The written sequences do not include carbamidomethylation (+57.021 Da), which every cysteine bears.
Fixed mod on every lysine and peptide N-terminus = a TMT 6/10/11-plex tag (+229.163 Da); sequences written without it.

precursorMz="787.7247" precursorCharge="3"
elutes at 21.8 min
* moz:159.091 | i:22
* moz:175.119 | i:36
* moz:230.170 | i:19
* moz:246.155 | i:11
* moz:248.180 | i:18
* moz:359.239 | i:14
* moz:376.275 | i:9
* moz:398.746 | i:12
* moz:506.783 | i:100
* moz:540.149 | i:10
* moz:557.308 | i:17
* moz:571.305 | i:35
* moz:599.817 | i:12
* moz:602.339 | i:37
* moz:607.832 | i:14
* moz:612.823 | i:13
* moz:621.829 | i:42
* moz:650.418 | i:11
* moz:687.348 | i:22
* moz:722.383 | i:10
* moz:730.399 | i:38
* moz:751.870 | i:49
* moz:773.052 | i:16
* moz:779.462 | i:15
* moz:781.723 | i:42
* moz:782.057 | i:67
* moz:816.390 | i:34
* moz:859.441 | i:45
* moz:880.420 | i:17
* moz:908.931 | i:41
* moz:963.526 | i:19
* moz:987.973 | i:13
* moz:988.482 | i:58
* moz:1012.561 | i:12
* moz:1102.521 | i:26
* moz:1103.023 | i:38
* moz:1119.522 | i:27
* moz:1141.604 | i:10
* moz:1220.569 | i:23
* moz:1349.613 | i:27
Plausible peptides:
* ARPLETDETMEEQGWLAR 99%
Modified residues: only the fixed ones; Error: -4.7 ppm; Share of listed intensity explained: 81%; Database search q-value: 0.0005; Protein match: Vacuolar protein sorting-associated protein 35 (CTHT_0035730, G0S709); Protein's organism: Chaetomium thermophilum; Order not fixed by the main ion series: A1-E5, T6-D7
Fragment ions:
- b7++, 506.783
- prec-NH3+++, 782.057
- y8+, 988.482
- b11++, 751.870
- y7+, 859.441
- b9++, 621.829
- prec-H2O+++, 781.723
- b14++, 908.931
- y6+, 730.399
- y5+, 602.339
- y1+, 175.119
- b8++, 571.305
- b12++, 816.390
- y9+, 1119.522
- y11+, 1349.613
- y10+, 1220.569
- b10++, 687.348
- immonium W, 159.091
- whole tag, 230.170
- b13++, 880.420
- b5-NH3+, 779.462
- y3+, 359.239
- b9-H2O++, 612.823
- b5++, 398.746
- b7+, 1012.561
- y2+, 246.155
- b4-NH3+, 650.418
- b8+, 1141.604

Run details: Origin (species): Thermochaetoides thermophila. Sample conditions: strain: CGMCC 3.17990; material: mycelium; medium: CCM medium; time: 3 days growth; temperature: 30, 50 and 55 °C mixed in one TMT set; fraction: 5. Digestion was done with trypsin. Instrument and fragmentation method: Q Exactive Plus, HCD.